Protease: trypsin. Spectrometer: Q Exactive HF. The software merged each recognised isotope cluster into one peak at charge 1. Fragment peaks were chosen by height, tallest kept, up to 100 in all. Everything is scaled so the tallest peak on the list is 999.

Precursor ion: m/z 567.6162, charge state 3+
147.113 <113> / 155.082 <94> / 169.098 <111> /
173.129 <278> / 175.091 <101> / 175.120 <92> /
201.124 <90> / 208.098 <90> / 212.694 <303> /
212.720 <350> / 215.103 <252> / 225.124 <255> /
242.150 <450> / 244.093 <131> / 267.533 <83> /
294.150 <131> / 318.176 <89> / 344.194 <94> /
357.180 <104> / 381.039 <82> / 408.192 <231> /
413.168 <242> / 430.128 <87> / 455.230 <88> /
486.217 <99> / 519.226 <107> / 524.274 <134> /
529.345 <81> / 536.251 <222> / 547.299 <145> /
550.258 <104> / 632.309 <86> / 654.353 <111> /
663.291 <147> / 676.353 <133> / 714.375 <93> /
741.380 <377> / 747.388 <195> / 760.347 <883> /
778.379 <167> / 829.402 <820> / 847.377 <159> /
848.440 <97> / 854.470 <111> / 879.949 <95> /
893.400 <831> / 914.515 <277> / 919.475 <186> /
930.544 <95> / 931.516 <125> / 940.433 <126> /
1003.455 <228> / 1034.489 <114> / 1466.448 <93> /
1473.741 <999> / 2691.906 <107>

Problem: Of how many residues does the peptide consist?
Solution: Its length is 16 residues.

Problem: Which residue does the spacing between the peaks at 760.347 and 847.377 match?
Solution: Gap: 87.030 | Match: serine (S) | Residue mass: 87.032

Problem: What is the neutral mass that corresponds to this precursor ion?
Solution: Computed: 1699.827 Da. Method: (m/z − 1.00728) × 3.

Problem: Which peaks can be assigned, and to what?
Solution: 147.11: y1 +K, 318.18: y3 +NG, 663.29: y6 +TDE, 760.35: y7 +P, 847.38: y8 +S, 201.12: b2 +SL, 242.15: b5^2 +KPG, 741.38: b7 +EE, 854.47: b8 +L, 536.25: y10-H2O^2, 173.13: a2, 413.17: internal-PGEE

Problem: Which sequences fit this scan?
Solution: SLKPGEELSPTDENGK (high)

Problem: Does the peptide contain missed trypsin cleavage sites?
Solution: No, none.

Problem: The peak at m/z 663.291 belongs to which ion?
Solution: m/z: 663.291 | Ion: y6 | Description: the last 6 residues (TDENGK), charge 1+

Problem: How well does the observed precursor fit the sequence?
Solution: Calculated m/z 567.6161 implies an error of +0.2 ppm.